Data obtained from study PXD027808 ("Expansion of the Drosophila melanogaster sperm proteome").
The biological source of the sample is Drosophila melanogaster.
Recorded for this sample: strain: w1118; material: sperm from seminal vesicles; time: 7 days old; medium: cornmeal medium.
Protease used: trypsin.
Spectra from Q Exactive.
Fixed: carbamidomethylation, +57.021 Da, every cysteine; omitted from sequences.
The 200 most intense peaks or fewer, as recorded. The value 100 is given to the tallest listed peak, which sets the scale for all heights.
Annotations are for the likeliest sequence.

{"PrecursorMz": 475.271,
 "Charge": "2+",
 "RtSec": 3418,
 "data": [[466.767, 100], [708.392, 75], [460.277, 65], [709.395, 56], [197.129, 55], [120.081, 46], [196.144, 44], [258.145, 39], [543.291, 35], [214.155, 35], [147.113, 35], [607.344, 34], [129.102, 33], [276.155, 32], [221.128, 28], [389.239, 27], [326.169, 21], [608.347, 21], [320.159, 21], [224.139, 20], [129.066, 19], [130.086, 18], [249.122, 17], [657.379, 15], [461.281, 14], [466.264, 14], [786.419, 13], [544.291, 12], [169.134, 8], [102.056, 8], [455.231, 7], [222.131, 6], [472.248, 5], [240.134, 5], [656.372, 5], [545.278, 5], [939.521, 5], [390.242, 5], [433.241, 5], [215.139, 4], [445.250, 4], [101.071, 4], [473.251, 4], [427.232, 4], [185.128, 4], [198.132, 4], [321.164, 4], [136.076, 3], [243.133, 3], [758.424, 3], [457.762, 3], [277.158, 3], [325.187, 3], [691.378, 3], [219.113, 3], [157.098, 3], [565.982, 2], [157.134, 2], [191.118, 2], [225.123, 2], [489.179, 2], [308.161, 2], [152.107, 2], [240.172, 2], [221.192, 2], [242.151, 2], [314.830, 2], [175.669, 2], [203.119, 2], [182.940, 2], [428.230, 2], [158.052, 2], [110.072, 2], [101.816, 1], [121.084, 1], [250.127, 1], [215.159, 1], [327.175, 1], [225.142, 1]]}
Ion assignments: 147.113 y(1) +K | 276.155 y(2) +E | 389.239 y(3) +L | 460.277 y(4) +A | 607.344 y(5) +F | 708.392 y(6) +T | 242.151 b(2) +QI | 129.102 y(1)-H2O | 130.086 y(1)-NH3 | 258.145 y(2)-H2O | 224.139 b(2)-H2O | 225.123 b(2)-NH3 | 325.187 b(3)-H2O | 326.169 b(3)-NH3 | 543.291 b(5)-H2O | 656.372 b(6)-H2O | 101.071 a(1) | 214.155 a(2) | 466.264 parent-H2O^2 | 157.134 int(AL-CO) | 185.128 int(AL) | 191.118 int(FA-CO) | 197.129 int(IT-H2O) | 215.139 int(IT) | 219.113 int(FA) | 221.128 int(TF-CO) | 243.133 int(LE) | 249.122 int(TF) | 320.159 int(TFA) | 433.241 int(ITFA) | 102.056 immonium E | 120.081 immonium F | 121.084 immonium F+i | 198.132 int(IT-H2O)+i | 215.159 a(2)+i | 222.131 int(TF-CO)+i | 225.142 b(2)-H2O+i | 250.127 int(TF)+i | 277.158 y(2)+i | 321.164 int(TFA)+i | 327.175 b(3)-NH3+i | 390.242 y(3)+i | 461.281 y(4)+i | 544.291 b(5)-H2O+i | 608.347 y(5)+i | 709.395 y(6)+i
Likeliest peptide: QITFALEK
Confidence: 99%
Close rivals: none in contention
Monoisotopic mass: 948.5280 Da
Matched intensity: 75%